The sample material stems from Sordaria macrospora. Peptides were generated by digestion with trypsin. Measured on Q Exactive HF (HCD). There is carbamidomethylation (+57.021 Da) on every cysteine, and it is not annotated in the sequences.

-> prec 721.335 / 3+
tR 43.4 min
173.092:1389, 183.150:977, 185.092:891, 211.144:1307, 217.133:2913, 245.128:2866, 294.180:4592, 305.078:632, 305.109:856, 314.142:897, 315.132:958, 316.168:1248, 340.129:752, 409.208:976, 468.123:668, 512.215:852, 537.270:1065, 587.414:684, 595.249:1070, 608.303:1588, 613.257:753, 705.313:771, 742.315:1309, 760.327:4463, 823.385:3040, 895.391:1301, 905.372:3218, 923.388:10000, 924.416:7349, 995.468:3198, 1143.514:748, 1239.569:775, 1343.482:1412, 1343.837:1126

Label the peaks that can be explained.
923.388 = b8; 294.180 = y2; 760.327 = b7; 905.372 = b8-H2O; 995.468 = y9; 823.385 = y7; 217.133 = int. PF-CO; 245.128 = int. PF; 608.303 = y5; 173.092 = b2; 742.315 = b7-H2O; 895.391 = a8; 316.168 = int. PFA; 595.249 = b6-H2O; 537.270 = y4; 409.208 = y3; 315.132 = int. AQD; 512.215 = b5; 705.313 = y6-NH3; 613.257 = b6

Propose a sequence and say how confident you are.
TASDHTFYPFATTNAQDFK (confident, 99%)

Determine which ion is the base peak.
Peak at m/z 923.388, assigned b8: the first 8 residues (TASDHTFY), charge 1+.

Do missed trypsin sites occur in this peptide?
There are none.